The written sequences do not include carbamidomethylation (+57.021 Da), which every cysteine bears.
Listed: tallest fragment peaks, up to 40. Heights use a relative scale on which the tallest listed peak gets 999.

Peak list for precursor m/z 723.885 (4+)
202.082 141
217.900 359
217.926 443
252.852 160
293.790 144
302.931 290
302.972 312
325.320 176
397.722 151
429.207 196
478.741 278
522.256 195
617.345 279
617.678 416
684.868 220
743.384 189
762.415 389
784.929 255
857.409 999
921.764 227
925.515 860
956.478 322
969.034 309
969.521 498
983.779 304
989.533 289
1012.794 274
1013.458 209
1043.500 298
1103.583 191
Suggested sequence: SVRPTDSNVSPAISIHEIGAVGATKTER
Probability correct: 90%
Modified residues: none; Elemental formula: C122H206N38O43; Monoisotopic mass: 2891.5101 Da; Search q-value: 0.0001; From protein: Phosphorylase b kinase regulatory subunit alpha, skeletal muscle isoform (PHKA1, P46020); Residues: 972-999; Species: Homo sapiens; Neutral mass: 2891.511 Da
What each peak is:
mz,ion
202.082,internal SN
429.207,b(8)^2+
478.741,b(9)^2+
522.256,b(10)^2+
617.345,y(18)^3+
617.678,y(18)^3+ isotope
684.868,y(13)^2+
762.415,y(7)
784.929,y(15)^2+
857.409,b(8)
925.515,y(18)^2+
956.478,b(9)
969.034,y(19)^2+
989.533,y(10)
1043.500,b(10)

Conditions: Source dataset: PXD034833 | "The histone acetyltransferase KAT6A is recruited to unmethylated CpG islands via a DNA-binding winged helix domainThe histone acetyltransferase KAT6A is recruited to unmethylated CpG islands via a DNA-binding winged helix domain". Material from Homo sapiens was analysed. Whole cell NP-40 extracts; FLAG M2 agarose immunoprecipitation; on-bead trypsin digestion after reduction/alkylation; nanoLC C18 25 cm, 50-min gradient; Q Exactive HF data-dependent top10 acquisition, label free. Conditions of this sample: strain: HEK293; material: cells; extract: FLAG immunoprecipitation. Proteolysis was carried out with trypsin. Instrument: Q Exactive HF (fragmentation by HCD).